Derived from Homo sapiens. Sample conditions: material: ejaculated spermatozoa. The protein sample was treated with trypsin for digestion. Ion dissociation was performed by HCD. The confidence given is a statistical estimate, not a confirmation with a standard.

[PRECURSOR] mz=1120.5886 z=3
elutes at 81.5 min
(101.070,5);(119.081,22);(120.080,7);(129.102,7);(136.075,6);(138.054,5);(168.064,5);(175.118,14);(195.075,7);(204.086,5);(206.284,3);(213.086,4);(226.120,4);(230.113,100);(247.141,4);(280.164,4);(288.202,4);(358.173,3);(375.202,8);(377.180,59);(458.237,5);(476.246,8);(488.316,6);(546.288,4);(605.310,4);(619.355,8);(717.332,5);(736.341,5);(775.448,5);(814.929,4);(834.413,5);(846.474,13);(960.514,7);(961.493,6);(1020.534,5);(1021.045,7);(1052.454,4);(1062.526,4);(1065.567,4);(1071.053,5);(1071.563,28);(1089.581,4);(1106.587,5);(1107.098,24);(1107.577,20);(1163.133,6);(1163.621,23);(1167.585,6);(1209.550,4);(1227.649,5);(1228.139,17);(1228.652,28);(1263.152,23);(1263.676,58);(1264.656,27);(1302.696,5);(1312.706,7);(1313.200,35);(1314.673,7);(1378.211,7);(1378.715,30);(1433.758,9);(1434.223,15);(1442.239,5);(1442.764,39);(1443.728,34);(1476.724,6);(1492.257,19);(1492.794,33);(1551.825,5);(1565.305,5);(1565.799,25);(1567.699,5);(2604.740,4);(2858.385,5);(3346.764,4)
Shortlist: {"TQFVQMVAELATRPQN(deam)IETLQNAGVMSLLR": "tentative", "TQFVQMVAELATRPQ(deam)NIETLQNAGVMSLLR": "speculative", "TQFVQMVAELATRPQNIETLQN(deam)AGVMSLLR": "speculative", "TQFVQMVAELATRPQNIETLQ(deam)NAGVMSLLR": "speculative"}
The site of the modification is ambiguous.
Neutral mass: 3358.744 Da
Identified fragments for the first candidate: 101.070: Q immonium; 120.080: F immonium; 175.118: y1; 213.086: b2-17; 230.113: b2; 247.141: int(FV); 288.202: y2; 375.202: int(QFV); 377.180: b3; 458.237: b4-18; 476.246: b4; 488.316: y4; 619.355: y5; 717.332: b6-18; 775.448: y7; 834.413: b7; 846.474: y8; 960.514: y9; 1021.045: y18^2; 1071.053: b19-18^2; 1071.563: y19^2; 1107.098: y20^2; 1163.621: y21^2; 1228.139: y22^2; 1263.676: y23^2; 1302.696: y12; 1313.200: y24^2; 1378.715: y25^2; 1433.758: y26-18^2; 1434.223: y26-17^2; 1442.764: y26^2; 1492.257: y27^2; 1565.799: y28^2